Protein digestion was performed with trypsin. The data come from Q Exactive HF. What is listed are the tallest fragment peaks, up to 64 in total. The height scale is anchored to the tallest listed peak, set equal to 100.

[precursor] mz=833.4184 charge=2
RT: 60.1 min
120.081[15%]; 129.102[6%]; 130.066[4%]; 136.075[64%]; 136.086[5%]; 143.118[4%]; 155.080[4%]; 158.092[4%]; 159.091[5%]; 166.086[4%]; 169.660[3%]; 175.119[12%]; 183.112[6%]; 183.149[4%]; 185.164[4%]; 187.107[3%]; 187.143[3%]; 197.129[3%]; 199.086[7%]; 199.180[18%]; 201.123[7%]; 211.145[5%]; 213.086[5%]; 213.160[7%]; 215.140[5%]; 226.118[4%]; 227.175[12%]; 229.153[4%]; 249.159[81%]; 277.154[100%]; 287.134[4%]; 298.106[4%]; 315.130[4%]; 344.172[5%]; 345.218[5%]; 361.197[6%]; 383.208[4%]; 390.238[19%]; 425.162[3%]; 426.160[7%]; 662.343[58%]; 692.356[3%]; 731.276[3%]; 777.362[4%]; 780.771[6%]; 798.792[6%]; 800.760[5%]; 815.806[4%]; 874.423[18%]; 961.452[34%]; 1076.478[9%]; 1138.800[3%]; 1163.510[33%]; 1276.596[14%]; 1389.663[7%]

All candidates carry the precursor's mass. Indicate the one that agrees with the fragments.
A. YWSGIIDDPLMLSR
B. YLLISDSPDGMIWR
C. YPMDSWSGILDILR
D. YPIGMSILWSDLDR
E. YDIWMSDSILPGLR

YLLISDSPDGMIWR, listed as B. In terms of matched b and y ions, the counts are 1 for A, 11 for B, 1 for C, 1 for D and 2 for E.

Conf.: 99%
Peak identities: y1 at 175.12 | y2 at 361.20 | y5 at 662.34 | y6 at 777.36 | y7 at 874.42 | y8 at 961.45 | y9 at 1076.48 | y10 at 1163.51 | y11 at 1276.60 | b2 at 277.15 | b3 at 390.24 | y1-NH3 at 158.09 | y2-NH3 at 344.17 | a2 at 249.16 | internal IS-H2O at 183.11 | internal LL-CO at 199.18 | internal IS at 201.12 | internal PD at 213.09 | internal LL at 227.18 | immonium Y at 136.08 | immonium W at 159.09